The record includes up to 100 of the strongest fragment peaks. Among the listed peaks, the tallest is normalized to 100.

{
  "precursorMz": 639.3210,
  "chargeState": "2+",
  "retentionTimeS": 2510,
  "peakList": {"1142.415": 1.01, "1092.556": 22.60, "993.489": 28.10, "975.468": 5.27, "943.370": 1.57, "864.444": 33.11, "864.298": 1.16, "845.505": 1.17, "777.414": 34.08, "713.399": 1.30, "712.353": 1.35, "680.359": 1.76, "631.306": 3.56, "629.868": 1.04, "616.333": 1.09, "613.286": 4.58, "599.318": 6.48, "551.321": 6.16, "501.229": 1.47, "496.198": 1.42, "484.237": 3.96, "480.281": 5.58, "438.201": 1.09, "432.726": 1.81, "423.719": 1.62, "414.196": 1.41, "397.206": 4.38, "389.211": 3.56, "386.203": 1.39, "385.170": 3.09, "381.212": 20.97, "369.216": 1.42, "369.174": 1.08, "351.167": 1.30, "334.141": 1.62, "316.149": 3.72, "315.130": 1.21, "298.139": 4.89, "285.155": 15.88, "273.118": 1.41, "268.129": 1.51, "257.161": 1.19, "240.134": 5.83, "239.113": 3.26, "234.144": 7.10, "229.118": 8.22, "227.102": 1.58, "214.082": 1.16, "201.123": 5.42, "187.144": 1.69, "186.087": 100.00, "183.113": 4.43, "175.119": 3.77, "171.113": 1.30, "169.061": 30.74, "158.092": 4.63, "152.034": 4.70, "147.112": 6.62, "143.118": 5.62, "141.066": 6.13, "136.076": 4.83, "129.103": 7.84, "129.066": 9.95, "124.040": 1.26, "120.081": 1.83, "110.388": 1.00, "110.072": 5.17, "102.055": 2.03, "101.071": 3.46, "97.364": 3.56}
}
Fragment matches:
- y1, 147.112
- y2, 234.144
- y3, 381.212
- y4, 480.281
- y5, 551.321
- y6, 680.359
- y7, 777.414
- y7^2, 389.211
- y8, 864.444
- y8^2, 432.726
- y9, 993.489
- y10, 1092.556
- b2, 186.087
- b3, 285.155
- b4, 414.196
- b5, 501.229
- y1-18, 129.103
- y8-18^2, 423.719
- y9-18, 975.468
- b2-17, 169.061
- b3-17, 268.129
- a2, 158.092
- a3, 257.161
- a4, 386.203
- AV-28 internal, 143.118
- AV internal, 171.113
- VE-28 internal, 201.123
- PE internal, 227.102
- VE internal, 229.118
- PEA internal, 298.139
- VES internal, 316.149
- SPEA internal, 385.170
- PEAV internal, 397.206
- PEAVFS internal, 631.306
- imm. Q, 101.071
- imm. E, 102.055
- imm. F, 120.081
First choice: GQVESPEAVFSK
Assignment confidence: 0.99
Not ruled out: none found
Elemental formula: C56H88N14O20
Theoretical neutral mass: 1276.6299 Da
Precursor error: -1.9 ppm
Share of listed intensity explained: 81%
Backbone bonds with an ion: 10 of 11
From protein: Peptidoglycan-binding domain 1 protein (Pden_1240, A1B1F1)
Residues: 462-473
Protein's organism: Paracoccus denitrificans
Residues the ladder does not order: G1-Q2

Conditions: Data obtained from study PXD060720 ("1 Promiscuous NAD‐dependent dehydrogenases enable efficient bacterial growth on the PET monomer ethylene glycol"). Sample from Paracoccus denitrificans SD1. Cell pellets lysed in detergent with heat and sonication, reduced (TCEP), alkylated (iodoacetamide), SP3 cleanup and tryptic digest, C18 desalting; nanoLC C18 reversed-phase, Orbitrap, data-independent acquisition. Experimental condition: material: cells. Protein cleavage by trypsin. How were the spectra acquired? On Orbitrap Exploris 480, using HCD.